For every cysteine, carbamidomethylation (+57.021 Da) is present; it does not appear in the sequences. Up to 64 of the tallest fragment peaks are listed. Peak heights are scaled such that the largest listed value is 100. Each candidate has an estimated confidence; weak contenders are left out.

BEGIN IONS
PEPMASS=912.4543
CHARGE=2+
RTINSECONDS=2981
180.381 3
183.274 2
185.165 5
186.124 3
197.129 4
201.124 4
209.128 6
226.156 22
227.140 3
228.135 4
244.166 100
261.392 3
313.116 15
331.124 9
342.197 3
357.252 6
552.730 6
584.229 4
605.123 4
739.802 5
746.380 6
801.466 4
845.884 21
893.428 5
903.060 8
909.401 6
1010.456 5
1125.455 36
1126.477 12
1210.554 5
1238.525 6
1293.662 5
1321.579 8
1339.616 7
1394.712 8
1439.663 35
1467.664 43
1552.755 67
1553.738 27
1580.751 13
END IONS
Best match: GGDTVTLNETDLTQIPK and a sodium ion in place of a proton (+21.982 Da), position not fixed by the fragments
Posterior probability: 0.90
Runners-up: n/a
Measured neutral mass: 1822.894 Da
Assignments: 244.166: y2 | 357.252: y3 | 1293.662: y11 | 1394.712: y12 | 331.124: b4 | 909.401: b9 | 1010.456: b10 | 1125.455: b11 | 1339.616: b13 | 1467.664: b14 | 1580.751: b15 | 226.156: y2-H2O | 227.140: y2-NH3 | 313.116: b4-H2O | 1321.579: b13-H2O | 1439.663: a14 | 1552.755: a15 | 201.124: internal TV | 228.135: internal LN

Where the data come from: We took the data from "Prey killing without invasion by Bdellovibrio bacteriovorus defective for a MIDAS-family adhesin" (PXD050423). Experimental condition: organism: Escherichia coli prey with Bdellovibrio bacteriovorus predator; strain: B. bacteriovorus HD100 Δbd0875 on E. coli S17-1; material: empty bdelloplasts enriched by Percoll gradient; genotype: predator deletion of bd0875 (MIDAS adhesin). The protein sample was treated with trypsin for digestion. Fragmentation: HCD; instrument: Q Exactive.